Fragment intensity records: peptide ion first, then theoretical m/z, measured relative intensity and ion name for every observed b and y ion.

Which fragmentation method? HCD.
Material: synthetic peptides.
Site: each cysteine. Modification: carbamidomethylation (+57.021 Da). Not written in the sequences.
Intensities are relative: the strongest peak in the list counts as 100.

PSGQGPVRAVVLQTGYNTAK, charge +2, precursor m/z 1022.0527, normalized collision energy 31
1724.908 | 20% = b17+
1610.865 | 42% = b16+
1390.780 | 29% = b14+
1289.732 | 96% = b13+
1161.674 | 62% = b12+
1094.584 | 22% = y10+
1048.590 | 100% = b11+
995.516 | 53% = y9+
949.521 | 71% = b10+
913.481 | 20% = b18++
882.432 | 49% = y8+
862.958 | 29% = b17++
779.416 | 29% = b8+
754.373 | 44% = y7+
653.325 | 47% = y6+
645.370 | 36% = b13++
596.304 | 27% = y5+
433.241 | 53% = y4+
319.198 | 69% = y3+
242.114 | 24% = b3+
218.150 | 24% = y2+
147.113 | 44% = y1+

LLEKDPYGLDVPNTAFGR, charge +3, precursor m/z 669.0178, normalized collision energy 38
1146.590 | 3% = y11+
1144.589 | 7% = b10+
1029.562 | 2% = b9+
976.485 | 8% = y9+
916.477 | 8% = b8+
861.458 | 9% = y8+
859.456 | 3% = b7+
762.389 | 100% = y7+
696.393 | 2% = b6+
665.337 | 26% = y6+
599.340 | 17% = b5+
551.294 | 18% = y5+
484.313 | 2% = b4+
450.246 | 9% = y4+
431.233 | 4% = y8++
381.698 | 10% = y7++
379.209 | 11% = y3+
356.218 | 3% = b3+
232.140 | 5% = y2+
227.175 | 11% = b2+
175.119 | 7% = y1+

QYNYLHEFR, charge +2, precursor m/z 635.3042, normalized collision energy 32
1141.542 | 9% = y8+
978.479 | 59% = y7+
864.436 | 31% = y6+
701.373 | 58% = y5+
588.289 | 100% = y4+
571.275 | 13% = y8++
569.235 | 3% = b4+
489.743 | 9% = y7++
451.230 | 38% = y3+
432.722 | 8% = y6++
406.172 | 11% = b3+
351.190 | 7% = y5++
322.187 | 60% = y2+
294.648 | 15% = y4++
292.129 | 14% = b2+
175.119 | 19% = y1+